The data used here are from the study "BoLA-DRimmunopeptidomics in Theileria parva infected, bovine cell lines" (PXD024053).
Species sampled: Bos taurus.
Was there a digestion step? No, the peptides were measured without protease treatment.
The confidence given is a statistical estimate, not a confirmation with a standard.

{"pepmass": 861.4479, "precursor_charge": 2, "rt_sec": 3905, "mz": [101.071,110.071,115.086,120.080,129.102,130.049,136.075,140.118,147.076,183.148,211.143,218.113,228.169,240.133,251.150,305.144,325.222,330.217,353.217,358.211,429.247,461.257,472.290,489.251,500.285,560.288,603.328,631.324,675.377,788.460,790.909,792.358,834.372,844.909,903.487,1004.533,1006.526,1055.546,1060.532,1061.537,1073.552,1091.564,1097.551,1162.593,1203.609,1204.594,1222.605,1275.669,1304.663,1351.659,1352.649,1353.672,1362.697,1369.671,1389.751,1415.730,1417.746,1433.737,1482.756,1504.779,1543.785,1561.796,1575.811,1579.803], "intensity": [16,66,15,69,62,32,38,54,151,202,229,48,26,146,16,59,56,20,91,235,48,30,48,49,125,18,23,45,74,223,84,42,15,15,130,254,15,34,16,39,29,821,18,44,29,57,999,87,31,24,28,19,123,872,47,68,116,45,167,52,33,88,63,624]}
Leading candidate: AAPLFMSTDLRTISAQ (0.99)
Monoisotopic mass: 1720.8818 Da
Intensity explained: 86%
Bonds covered: 14 of 15
Species: Bos taurus
Labelled peaks: 101.071 imm. Q, 115.086 a2+, 120.080 imm. F, 130.049 y1-NH3+, 147.076 y1+, 183.148 int(PL-CO), 211.143 int(PL), 218.113 y2+, 240.133 b3+, 305.144 y3+, 325.222 a4+, 353.217 b4+, 358.211 int(PLF), 429.247 int(APLF), 472.290 a5+, 489.251 int(PLFM), 500.285 b5+, 603.328 a6+, 631.324 b6+, 675.377 y6+, 788.460 y7+, 903.487 y8+, 1004.533 y9+, 1073.552 y10-H2O+, 1091.564 y10+, 1203.609 b11+, 1204.594 y11-H2O+, 1222.605 y11+, 1304.663 b12+, 1351.659 y12-H2O+, 1352.649 y12-NH3+, 1369.671 y12+, 1389.751 a13+, 1417.746 b13+, 1482.756 y13+, 1504.779 b14+, 1561.796 y14-H2O+, 1575.811 b15+, 1579.803 y14+